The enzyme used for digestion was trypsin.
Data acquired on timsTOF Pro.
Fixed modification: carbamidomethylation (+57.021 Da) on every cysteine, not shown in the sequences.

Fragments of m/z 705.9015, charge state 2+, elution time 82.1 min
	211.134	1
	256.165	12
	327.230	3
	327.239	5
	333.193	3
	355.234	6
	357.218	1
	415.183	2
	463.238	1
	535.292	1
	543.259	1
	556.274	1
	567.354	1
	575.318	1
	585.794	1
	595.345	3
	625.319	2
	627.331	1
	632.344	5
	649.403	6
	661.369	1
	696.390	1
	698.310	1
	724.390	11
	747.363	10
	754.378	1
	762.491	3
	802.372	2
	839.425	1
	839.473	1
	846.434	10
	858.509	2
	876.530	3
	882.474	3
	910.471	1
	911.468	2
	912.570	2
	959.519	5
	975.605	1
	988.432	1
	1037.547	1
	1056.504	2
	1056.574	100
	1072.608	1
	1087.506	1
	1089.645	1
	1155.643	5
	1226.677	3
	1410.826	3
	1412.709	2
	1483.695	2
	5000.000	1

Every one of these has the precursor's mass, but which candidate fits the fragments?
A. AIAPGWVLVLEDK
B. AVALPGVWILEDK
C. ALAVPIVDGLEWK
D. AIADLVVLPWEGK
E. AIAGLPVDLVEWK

C; ALAVPIVDGLEWK. The b and y ions that match come to 3 for A, 3 for B, 11 for C, 3 for D and 4 for E.

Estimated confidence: very strong, 99%
Fragment matches: b3 = 256.165; a4 = 327.239; y2 = 333.193; b4 = 355.234; internal-DGLE = 415.183; y4 = 575.318; internal-PIVDGL = 595.345; y5 = 632.344; y6 = 747.363; y7 = 846.434; y8 = 959.519; y9 = 1056.574; y10 = 1155.643; y11 = 1226.677